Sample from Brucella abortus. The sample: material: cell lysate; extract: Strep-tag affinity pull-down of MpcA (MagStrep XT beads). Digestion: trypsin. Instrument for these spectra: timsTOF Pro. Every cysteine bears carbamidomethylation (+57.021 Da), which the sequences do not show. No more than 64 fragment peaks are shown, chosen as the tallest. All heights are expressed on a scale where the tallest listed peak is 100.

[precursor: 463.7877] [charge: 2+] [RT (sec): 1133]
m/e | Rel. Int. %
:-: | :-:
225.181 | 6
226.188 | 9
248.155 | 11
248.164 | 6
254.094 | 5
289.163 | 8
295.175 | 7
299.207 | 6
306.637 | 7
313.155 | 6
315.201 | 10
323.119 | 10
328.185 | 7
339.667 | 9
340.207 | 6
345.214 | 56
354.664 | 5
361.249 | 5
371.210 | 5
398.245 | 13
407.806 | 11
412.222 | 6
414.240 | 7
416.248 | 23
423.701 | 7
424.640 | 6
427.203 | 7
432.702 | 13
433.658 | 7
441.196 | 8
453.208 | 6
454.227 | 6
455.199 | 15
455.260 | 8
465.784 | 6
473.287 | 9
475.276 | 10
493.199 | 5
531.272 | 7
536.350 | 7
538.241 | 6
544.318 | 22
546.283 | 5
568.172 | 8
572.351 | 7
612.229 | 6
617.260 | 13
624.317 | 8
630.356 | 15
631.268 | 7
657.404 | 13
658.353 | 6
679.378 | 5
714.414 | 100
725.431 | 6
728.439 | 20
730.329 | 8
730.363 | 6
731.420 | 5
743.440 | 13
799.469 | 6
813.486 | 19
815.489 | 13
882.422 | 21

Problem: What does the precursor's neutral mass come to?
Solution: Using (m/z − 1.00728) × 2, the mass is 925.561 Da.

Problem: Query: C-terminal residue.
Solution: K, that is, lysine.

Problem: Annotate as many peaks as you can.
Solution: 248.164 y(2) +TK | 345.214 y(3) +P | 416.248 y(4) +A | 657.404 y(6) +QI | 714.414 y(7) +G | 813.486 y(8) +V | 398.245 b(4) | 328.185 y(3)-NH3

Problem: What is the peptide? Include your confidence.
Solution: LVGQIAPTK - 0.99
Probable co-eluting peptide: QAAIAAINR [z=2] - 289.163 y(2) | 455.260 b(5) | 473.287 y(4) | 544.318 y(5) | 728.439 y(7)